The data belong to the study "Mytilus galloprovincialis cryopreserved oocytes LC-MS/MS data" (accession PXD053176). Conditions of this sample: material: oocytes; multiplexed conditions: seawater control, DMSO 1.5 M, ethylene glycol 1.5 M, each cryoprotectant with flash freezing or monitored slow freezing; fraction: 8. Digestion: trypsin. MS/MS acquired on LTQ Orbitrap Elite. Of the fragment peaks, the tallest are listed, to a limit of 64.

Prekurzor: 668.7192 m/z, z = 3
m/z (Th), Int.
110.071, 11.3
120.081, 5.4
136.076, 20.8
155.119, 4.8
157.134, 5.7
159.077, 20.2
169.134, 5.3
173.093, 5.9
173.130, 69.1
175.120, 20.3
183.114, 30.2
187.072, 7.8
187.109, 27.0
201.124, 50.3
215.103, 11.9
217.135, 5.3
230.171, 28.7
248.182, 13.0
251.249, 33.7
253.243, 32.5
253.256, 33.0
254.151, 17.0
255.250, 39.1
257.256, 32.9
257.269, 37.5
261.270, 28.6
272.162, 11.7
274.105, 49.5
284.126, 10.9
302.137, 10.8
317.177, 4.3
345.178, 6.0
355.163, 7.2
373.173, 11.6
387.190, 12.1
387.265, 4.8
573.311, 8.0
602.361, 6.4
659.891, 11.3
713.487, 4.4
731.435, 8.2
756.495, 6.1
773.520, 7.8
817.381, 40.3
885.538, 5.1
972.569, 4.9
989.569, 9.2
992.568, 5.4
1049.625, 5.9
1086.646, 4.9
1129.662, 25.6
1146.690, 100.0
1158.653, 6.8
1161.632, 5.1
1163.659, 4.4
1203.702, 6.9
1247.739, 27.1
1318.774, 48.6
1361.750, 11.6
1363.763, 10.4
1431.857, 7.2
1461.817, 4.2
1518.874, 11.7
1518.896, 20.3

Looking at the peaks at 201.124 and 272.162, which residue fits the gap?
The distance between the peaks is 71.038, which fits the residue mass of alanine (A), 71.037.

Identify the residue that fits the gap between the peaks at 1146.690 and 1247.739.
It works out to 101.049, which fits threonine (T) (residue mass 101.048).

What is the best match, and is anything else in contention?
LSADVSIATPFEK(tmt)LQR
Chance of being right: 99%

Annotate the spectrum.
120.081 imm(F) | 159.077 SA internal | 173.093 AT internal | 173.130 a2 | 175.120 y1 | 183.114 b2-H2O | 187.072 AD internal | 187.109 VS internal | 201.124 b2 | 215.103 DV internal | 230.171 whole tag | 254.151 b3-H2O | 272.162 b3 | 274.105 SAD internal | 284.126 DVS-H2O internal | 302.137 DVS internal | 373.173 SADV internal | 387.190 b4 | 387.265 y4^2 | 659.891 y9^2 | 731.435 PFEK(tmt) internal | 756.495 y4-NH3 | 773.520 y4 | 885.538 y5-NH3 | 1129.662 y7-NH3 | 1146.690 y7 | 1247.739 y8 | 1318.774 y9 | 1431.857 y10